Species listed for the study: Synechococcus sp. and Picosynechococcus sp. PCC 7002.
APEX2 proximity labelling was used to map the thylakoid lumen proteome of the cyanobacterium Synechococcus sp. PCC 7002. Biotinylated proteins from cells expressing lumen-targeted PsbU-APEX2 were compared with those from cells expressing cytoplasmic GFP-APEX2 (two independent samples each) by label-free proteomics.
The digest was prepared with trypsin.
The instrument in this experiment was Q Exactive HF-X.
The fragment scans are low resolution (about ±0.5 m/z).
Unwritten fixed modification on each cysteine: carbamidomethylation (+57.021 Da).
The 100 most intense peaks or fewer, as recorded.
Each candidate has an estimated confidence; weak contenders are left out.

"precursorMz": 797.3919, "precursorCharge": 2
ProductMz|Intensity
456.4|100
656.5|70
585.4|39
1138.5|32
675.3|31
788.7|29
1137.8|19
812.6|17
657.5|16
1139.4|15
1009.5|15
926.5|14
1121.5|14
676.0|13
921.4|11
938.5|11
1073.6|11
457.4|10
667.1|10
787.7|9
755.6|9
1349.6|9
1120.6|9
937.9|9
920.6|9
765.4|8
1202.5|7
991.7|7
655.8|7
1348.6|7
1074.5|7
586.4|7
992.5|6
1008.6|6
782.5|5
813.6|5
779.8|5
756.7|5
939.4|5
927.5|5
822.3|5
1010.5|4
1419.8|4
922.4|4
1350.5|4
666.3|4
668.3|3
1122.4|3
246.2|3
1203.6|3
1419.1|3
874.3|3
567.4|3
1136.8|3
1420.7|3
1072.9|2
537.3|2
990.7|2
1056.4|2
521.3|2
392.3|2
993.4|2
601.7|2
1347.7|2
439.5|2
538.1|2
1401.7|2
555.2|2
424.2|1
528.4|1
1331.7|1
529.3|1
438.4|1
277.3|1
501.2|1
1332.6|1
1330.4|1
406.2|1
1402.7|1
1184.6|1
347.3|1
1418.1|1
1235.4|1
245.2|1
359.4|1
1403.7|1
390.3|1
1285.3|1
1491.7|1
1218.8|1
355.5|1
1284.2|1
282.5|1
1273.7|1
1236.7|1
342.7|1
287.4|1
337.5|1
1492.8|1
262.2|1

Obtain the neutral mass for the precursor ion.
Computed: 1592.769 Da. Method: (m/z − 1.00728) × 2.

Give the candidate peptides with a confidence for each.
  IMFEM[+15.9949]NGVAEPIAR, 0.99

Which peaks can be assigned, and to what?
246.2: y2 | 456.4: y4 | 585.4: y5 | 656.5: y6 | 755.6: y7 | 812.6: y8 | 926.5: y9 | 1073.6: y10 | 537.3: y10^2+ | 1202.5: y11 | 1349.6: y12 | 675.3: y12^2+ | 521.3: b4 | 782.5: b6 | 938.5: b8 | 1009.5: b9 | 1138.5: b10 | 1348.6: b12 | 1419.8: b13 | 567.4: y5-H2O | 1056.4: y10-NH3 | 765.4: b6-NH3 | 822.3: b7-NH3 | 920.6: b8-H2O | 921.4: b8-NH3 | 1120.6: b10-H2O | 1121.5: b10-NH3 | 788.7: prec-H2O^2+ | 457.4: y4 13C | 586.4: y5 13C | 657.5: y6 13C | 756.7: y7 13C | 813.6: y8 13C | 922.4: b8-NH3 13C | 927.5: y9 13C | 939.4: b8 13C | 1010.5: b9 13C | 1074.5: y10 13C | 1122.4: b10-NH3 13C | 1139.4: b10 13C | 1203.6: y11 13C | 1350.5: y12 13C | 1420.7: b13 13C

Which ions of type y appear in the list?
y2, y4, y5, y6, y7, y8, y9, y10, y11 and y12.

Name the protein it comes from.
Large ribosomal subunit protein uL16 (rplP, B1XJT2, Picosynechococcus sp.), residues 102 to 115.

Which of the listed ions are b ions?
b4, b6, b8, b9, b10, b12 and b13.